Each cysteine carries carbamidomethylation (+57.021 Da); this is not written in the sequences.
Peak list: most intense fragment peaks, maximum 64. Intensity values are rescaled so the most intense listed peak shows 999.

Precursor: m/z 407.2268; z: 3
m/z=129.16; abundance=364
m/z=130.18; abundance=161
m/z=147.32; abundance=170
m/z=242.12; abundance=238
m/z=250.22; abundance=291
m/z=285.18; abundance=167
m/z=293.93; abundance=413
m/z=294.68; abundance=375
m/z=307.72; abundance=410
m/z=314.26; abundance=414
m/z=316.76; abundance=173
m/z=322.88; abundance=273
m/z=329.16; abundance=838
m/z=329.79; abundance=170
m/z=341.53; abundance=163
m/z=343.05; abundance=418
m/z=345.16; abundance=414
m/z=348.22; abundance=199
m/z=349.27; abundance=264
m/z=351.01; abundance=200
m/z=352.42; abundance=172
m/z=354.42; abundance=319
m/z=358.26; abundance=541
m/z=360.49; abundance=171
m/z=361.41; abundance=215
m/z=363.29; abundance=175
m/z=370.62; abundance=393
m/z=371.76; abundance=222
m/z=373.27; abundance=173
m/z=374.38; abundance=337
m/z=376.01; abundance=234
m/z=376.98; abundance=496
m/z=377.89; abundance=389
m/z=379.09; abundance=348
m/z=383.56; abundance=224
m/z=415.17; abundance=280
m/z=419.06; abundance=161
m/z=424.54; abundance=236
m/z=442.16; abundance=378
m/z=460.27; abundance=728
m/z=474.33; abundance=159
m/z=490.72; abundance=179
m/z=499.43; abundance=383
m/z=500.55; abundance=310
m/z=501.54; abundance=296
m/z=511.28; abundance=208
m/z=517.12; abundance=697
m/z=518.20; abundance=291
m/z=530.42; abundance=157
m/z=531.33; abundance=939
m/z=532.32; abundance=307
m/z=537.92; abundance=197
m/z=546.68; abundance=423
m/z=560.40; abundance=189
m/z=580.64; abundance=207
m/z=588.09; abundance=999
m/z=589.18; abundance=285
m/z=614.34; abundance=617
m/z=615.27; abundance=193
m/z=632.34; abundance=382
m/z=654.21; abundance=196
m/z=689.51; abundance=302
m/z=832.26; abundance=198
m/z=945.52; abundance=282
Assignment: RSESATAEIKK
Confidence in the match: near certain, 99%
Other contenders: none close
Modifications: none
Molecular formula: C50H90N16O19
Calculated monoisotopic mass: 1218.6568 Da
Mass error: +1.4 ppm
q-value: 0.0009
Protein's organism: Saccharomyces cerevisiae
Precursor neutral mass: 1218.659 Da
Ion assignments:
ion	m/z
a_1 or y_1-H2O	129.16
b_6^2	316.76
y_6^2 or a_3	345.16
b_7^2	352.42
b_3	373.27
y_8^2	424.54
b_4	460.27
b_5	531.33
b_6	632.34
y_6	689.51
b_9	945.52

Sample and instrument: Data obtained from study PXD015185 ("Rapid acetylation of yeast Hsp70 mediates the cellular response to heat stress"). Biological source: Saccharomyces cerevisiae. Cleaved with trypsin. Fragments were measured at unit resolution, so match them within 0.5 m/z.